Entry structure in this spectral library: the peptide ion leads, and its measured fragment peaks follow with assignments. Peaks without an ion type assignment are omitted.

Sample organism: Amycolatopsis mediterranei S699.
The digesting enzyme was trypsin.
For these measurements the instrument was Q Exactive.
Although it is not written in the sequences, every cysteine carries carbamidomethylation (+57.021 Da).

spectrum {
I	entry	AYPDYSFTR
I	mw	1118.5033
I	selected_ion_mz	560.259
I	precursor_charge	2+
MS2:
673.329=100[y5]  885.409=99[y7]  207.112=96[a2]  136.076=94[Imm-Y]  788.356=80[y6]
443.208=72[y7²⁺]  213.087=45[internal PD]  510.266=32[y4]  185.092=22[internal PD-CO]  175.119=18[y1]
235.107=12[b2]  423.233=11[y3]  120.081=9[Imm-F]  376.150=7[internal YPD]  434.200=7[y7-H2O²⁺]
276.165=5[y2]  868.377=4[y7-NH3]  770.339=4[y6-H2O]  259.138=2[y2-NH3]  158.092=2[y1-NH3]
867.395=2[y7-H2O]  406.206=1[y3-NH3]  771.324=1[y6-NH3]
}
Est. probability: 99%

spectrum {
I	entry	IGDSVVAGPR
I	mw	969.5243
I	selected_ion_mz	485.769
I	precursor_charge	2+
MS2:
86.097=100[Imm-L/I]  857.445=42[y9]  499.298=38[y5]  312.166=34[y3-NH3]  400.229=20[y4]
685.397=20[y7]  175.118=20[y1]  800.423=19[y8]  329.192=16[y3]  171.112=13[b2]
598.366=12[y6]  70.066=11[Imm-P]  72.081=11[Imm-V]  286.140=8[b3]  143.118=8[a2]
112.087=5[Imm-R-NH3]  155.081=4[internal GP]  373.171=3[b4]  355.159=3[b4-H2O]  157.109=3[y1-H2O]
158.092=3[y1-NH3]  255.144=3[y2-NH3]  359.155=3[internal GDSV]  260.088=3[internal GDS]  383.203=3[y4-NH3]
454.227=2[b5-H2O]  203.066=2[internal DS]  129.112=1[Imm-R]
}
Est. probability: 99%